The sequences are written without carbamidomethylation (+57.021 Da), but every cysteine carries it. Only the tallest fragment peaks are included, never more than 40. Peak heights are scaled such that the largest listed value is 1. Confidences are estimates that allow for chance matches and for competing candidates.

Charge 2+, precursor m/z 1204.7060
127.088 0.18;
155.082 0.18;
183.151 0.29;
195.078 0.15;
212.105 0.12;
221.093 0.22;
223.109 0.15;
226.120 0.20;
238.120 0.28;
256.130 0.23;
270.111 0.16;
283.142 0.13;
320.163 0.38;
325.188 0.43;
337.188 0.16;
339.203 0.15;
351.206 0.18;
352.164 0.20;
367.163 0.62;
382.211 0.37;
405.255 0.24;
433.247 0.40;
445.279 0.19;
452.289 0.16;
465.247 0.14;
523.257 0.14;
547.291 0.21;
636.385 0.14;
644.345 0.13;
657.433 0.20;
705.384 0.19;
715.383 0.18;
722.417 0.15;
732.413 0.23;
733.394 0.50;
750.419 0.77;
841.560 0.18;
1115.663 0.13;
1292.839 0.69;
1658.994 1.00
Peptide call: GPINPASLPPGDPQLIAIIVGQLK
Estimated confidence: high
PTMs: none
Monoisotopic mass: 2407.3839 Da
Precursor error: +5.6 ppm
Cleavages seen: 7 of 23
Species: Homo sapiens
Precursor neutral mass: 2407.397 Da
Residues the ladder does not order: G1-P2, I3-N4, P5-L8, P9-D12, P13-I16, A17-I18, I19-V20, G21-K24
Fragment annotation:
127.088 0.18 <a2>;
155.082 0.18 <b2>;
183.151 0.29 <?>;
195.078 0.15 <?>;
212.105 0.12 <internal-NP>;
221.093 0.22 <?>;
223.109 0.15 <?>;
226.120 0.20 <internal-PQ>;
238.120 0.28 <internal-PAS-H2O>;
256.130 0.23 <internal-PAS>;
270.111 0.16 <internal-PGD>;
283.142 0.13 <internal-NPA>;
320.163 0.38 <?>;
325.188 0.43 <internal-PIN>;
337.188 0.16 <?>;
339.203 0.15 <internal-PQL>;
351.206 0.18 <?>;
352.164 0.20 <?>;
367.163 0.62 <internal-PPGD>;
382.211 0.37 <b4>;
405.255 0.24 <?>;
433.247 0.40 <?>;
445.279 0.19 <y4>;
452.289 0.16 <internal-PQLI>;
465.247 0.14 <?>;
523.257 0.14 <?>;
547.291 0.21 <?>;
636.385 0.14 <?>;
644.345 0.13 <?>;
657.433 0.20 <y6>;
705.384 0.19 <?>;
715.383 0.18 <?>;
722.417 0.15 <?>;
732.413 0.23 <b8-H2O>;
733.394 0.50 <b8-NH3>;
750.419 0.77 <b8>;
841.560 0.18 <y8>;
1115.663 0.13 <?>;
1292.839 0.69 <y12>;
1658.994 1.00 <y16>

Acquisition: organism=Homo sapiens. For these spectra the fragmentation method was HCD.